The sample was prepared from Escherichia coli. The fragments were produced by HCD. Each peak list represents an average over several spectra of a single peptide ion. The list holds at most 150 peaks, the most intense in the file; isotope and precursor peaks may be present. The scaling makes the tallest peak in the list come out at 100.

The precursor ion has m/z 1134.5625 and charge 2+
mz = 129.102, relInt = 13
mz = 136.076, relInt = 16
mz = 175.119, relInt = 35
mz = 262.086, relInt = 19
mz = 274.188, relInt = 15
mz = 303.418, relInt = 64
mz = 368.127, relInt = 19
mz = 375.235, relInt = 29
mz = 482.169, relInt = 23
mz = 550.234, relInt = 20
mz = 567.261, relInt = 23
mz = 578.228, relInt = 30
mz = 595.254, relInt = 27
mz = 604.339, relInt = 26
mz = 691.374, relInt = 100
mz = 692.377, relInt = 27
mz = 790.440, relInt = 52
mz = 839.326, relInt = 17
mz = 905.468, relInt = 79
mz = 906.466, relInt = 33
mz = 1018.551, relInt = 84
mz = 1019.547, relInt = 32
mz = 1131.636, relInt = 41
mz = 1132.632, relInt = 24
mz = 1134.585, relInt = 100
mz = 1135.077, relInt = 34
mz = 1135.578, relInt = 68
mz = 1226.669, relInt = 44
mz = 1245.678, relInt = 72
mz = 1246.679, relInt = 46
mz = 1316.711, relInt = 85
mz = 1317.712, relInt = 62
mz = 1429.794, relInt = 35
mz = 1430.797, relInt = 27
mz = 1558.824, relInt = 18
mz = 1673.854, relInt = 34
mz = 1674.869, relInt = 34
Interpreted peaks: 691.374 [y6] | 1316.711 [y12] | 1018.551 [y9] | 905.468 [y8] | 1245.678 [y11] | 1317.712 [y12 isotope] | 790.440 [y7] | 1246.679 [y11 isotope] | 1131.636 [y10] | 1429.794 [y13] | 175.119 [y1] | 1674.869 [y15 isotope] | 1673.854 [y15] | 906.466 [y8 isotope] | 1019.547 [y9 isotope] | 578.228 [b5-NH3] | 375.235 [y3] | 1430.797 [y13 isotope] | 595.254 [b5] | 692.377 [y6 isotope] | 604.339 [y5] | 1132.632 [y10 isotope] | 567.261 [a5] | 482.169 [b4] | 262.086 [M(ox)N internal] | 368.127 [b3] | 1558.824 [y14] | 839.326 [b7] | 136.076 [Imm-Y] | 274.188 [y2]
Possible identities:
- GYM(ox)NIDELANLLDVSTQTVR [confident]
Calculated monoisotopic mass: 2267.1104 Da
Matched intensity: 77%
Bond coverage: 16 of 19
Stretches of unproven order: G1-M3, T16-Q17